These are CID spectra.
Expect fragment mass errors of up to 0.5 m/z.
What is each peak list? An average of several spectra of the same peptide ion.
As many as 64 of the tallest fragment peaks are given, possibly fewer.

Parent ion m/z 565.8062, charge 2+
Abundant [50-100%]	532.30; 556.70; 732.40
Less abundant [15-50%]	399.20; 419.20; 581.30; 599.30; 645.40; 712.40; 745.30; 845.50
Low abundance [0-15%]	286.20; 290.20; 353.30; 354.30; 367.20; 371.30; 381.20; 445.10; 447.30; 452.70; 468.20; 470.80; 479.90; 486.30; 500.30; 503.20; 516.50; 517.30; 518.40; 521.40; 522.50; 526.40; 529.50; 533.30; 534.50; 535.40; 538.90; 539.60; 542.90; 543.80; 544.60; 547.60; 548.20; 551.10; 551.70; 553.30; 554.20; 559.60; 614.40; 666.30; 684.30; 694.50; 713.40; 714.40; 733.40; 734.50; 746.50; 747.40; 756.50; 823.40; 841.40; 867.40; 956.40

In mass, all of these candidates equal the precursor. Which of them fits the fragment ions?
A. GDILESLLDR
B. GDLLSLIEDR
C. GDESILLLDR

Answer: B, GDLLSLIEDR.

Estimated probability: 0.99
Matched peaks: b3 = 286.20, y2 = 290.20, a4 = 371.30, b4-H2O = 381.20, b4 = 399.20, y3 = 419.20, b5-H2O = 468.20, y8²⁺ = 479.90, b5 = 486.30, y4 = 532.30, y4 M+1 = 533.30, p-H2O²⁺ = 556.70, b6-H2O = 581.30, b6 = 599.30, y5 = 645.40, b7-H2O = 694.50, b7 = 712.40, b7 M+1 = 713.40, y6-H2O = 714.40, y6 = 732.40, y6 M+1 = 733.40, b8-H2O = 823.40, b8 = 841.40, y7 = 845.50